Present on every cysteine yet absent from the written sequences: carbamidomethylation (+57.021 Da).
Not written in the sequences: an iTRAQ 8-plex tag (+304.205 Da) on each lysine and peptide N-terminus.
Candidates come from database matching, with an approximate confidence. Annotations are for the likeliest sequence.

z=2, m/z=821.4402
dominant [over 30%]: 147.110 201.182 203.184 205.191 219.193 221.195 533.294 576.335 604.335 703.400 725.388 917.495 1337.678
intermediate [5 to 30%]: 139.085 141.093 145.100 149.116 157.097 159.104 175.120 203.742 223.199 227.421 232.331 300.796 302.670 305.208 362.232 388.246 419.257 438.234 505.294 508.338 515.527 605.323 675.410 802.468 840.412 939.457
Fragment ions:
508.338  y2
725.388  y4
840.412  y5
362.232  b1
419.257  b2
533.294  b3
604.335  b4
703.400  b5
802.468  b6
917.495  b7
576.335  a4
675.410  a5
305.208  cleaved tag
Possible peptides:
- GGNAVVDGCGK (high)
Mods: only the fixed ones
Elemental formula: C54[13C]14H116N20[15N]2O22S
Monoisotopic mass: 1640.8766 Da
Intensity explained: 48%
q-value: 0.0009
Order not fixed by the main ion series: G8-C9, G10-K11

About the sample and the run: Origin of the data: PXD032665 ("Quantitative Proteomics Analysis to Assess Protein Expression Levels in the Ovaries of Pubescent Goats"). The origin of the sample is Capra hircus. Conditions of this sample: strain: Anhui white goat; material: ovary; itraq mix: prepubertal and pubertal ovaries. Proteolysis was carried out with trypsin. Instrument: Q Exactive HF.